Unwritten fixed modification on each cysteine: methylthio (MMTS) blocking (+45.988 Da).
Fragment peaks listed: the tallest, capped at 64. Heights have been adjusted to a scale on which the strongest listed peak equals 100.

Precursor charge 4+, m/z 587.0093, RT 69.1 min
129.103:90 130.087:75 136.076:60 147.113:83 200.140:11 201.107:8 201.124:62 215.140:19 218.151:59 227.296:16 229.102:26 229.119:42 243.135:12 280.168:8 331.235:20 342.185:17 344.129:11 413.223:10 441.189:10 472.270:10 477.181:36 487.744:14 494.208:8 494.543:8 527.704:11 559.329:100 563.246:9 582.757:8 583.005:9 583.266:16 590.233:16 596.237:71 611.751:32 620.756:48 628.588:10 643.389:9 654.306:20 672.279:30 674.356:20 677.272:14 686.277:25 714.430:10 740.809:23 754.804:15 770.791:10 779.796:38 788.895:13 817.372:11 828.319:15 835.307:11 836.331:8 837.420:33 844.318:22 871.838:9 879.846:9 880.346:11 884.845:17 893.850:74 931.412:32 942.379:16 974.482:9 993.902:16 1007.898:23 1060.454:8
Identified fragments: 147.113 (y1 +K), 218.151 (y2 +A), 331.235 (y3 +I), 559.329 (y5 +PM), 280.168 (y5²⁺), 674.356 (y6 +D), 837.420 (y7 +Y), 974.482 (y8 +H), 487.744 (y8²⁺), 229.119 (b2 +VE), 754.804 (b14²⁺), 893.850 (b16²⁺ +YD), 942.379 (b17²⁺ +P), 1007.898 (b18²⁺ +M), 129.103 (y1-H2O), 130.087 (y1-NH3), 200.140 (y2-H2O), 884.845 (b16-H2O²⁺), 201.124 (a2), 582.757 (p-NH3⁴⁺), 201.107 (PM-CO internal), 229.102 (PM internal), 342.185 (PMI internal), 344.129 (DPM internal), 413.223 (PMIA internal), 136.076 (Imm-Y), 583.005 (p-NH3⁴⁺ 13C)
Top hit: VETGVEQGDTVSMHYDPMIAK + a potassium ion in place of a proton (+37.956 Da) (site open) (uncertain, 40%); or none of these (uncertain, 60%)
Neutral mass: 2344.008 Da

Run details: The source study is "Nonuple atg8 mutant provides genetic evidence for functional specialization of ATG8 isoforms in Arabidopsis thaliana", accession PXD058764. Taxon: Arabidopsis thaliana. Sample details: strain: Col-0; material: seedlings, 7-day-old; extract: streptavidin pull-down of biotinylated proteins, on-bead trypsin digest. Protein digestion was performed with trypsin. Fragmentation: HCD; instrument: Orbitrap Exploris 480.